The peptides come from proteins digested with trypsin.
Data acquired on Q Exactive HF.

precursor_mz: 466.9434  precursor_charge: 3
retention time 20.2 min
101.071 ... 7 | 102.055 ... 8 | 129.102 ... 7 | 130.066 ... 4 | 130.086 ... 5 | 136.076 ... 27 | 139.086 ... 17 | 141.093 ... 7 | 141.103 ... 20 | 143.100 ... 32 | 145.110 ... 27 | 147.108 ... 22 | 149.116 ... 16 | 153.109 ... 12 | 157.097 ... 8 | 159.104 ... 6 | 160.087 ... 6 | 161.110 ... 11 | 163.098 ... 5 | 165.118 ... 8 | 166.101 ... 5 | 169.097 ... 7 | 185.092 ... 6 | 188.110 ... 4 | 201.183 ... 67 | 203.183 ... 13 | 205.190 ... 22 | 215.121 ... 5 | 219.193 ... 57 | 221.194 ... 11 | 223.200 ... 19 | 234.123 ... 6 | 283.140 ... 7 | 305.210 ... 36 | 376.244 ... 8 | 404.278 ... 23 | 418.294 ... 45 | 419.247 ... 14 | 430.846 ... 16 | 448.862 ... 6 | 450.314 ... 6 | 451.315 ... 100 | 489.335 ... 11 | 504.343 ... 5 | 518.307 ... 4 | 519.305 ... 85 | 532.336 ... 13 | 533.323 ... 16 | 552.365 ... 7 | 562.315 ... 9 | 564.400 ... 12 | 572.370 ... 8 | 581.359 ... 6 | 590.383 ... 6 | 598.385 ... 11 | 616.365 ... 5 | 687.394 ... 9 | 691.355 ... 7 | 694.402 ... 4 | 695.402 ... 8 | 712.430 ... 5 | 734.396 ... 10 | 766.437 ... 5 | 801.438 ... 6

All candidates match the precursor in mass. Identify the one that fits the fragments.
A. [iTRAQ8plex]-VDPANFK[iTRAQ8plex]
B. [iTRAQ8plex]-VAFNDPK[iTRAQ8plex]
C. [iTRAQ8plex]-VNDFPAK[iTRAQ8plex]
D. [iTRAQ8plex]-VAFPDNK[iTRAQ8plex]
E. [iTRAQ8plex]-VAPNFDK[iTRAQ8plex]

Candidate A.

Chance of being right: 99%
Labelled peaks:
| m/z | ion |
|---|---|
| 283.14 | int PAN |
| 305.21 | tag ion |
| 404.28 | b1 |
| 451.32 | y1 |
| 519.31 | b2 |
| 581.36 | y2-NH3 |
| 598.39 | y2 |
| 616.37 | b3 |
| 687.39 | b4 |
| 695.40 | y3-NH3 |
| 712.43 | y3 |
| 766.44 | y4-NH3 |
| 801.44 | b5 |